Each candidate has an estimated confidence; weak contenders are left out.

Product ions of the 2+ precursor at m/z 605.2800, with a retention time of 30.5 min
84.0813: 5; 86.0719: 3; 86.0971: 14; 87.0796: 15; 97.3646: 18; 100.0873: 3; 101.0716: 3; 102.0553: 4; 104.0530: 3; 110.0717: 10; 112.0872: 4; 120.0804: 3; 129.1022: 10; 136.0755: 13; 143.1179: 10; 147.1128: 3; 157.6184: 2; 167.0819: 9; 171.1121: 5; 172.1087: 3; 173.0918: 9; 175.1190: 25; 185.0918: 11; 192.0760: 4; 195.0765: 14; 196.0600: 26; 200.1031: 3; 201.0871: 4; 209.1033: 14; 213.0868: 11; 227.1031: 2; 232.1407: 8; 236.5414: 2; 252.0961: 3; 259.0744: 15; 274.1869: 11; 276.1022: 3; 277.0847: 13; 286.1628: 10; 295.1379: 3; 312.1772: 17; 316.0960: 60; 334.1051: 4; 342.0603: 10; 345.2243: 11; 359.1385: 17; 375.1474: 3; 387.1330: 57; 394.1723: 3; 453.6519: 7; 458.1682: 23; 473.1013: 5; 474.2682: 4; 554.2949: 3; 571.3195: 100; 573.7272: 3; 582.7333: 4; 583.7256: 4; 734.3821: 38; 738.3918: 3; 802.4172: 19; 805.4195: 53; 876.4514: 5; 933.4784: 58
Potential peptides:
1) EM(ox)GAAYPELGR [very strong, 99%]
Modified residues: oxidation on M2 | Calculated monoisotopic mass: 1208.5496 Da | Matched intensity: 66% | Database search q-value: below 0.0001 | Protein: Alanine--tRNA ligase (alaS, A1AZL6) | Residues: 333-343 | Protein's organism: Paracoccus denitrificans | Observed mass: 1208.545 Da
Fragment matches: {"y1": 175.1190, "y2": 232.1407, "y3": 345.2243, "y4": 474.2682, "y5": 571.3195, "y5(2+)": 286.1628, "y6": 734.3821, "y7": 805.4195, "y8": 876.4514, "y9": 933.4784, "b2": 277.0847, "b3": 334.1051, "y5-NH3": 554.2949, "b2-CH4SO": 213.0868, "b2-H2O": 259.0744, "b3-H2O": 316.0960, "b4-H2O": 387.1330, "b5-H2O": 458.1682, "a1": 102.0553, "internal LG-CO": 143.1179, "internal LG": 171.1121, "internal GAA": 200.1031, "internal PE": 227.1031, "internal M(ox)GA": 276.1022, "immonium L/I": 86.0971, "immonium M": 104.0530, "immonium R-NH3": 112.0872, "immonium Y": 136.0755}

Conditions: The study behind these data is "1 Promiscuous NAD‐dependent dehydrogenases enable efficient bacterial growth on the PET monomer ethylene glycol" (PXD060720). The sample comes from Paracoccus denitrificans SD1. Experimental condition: material: cells. enzyme=trypsin. Spectra were acquired by HCD fragmentation; the instrument was Orbitrap Exploris 480.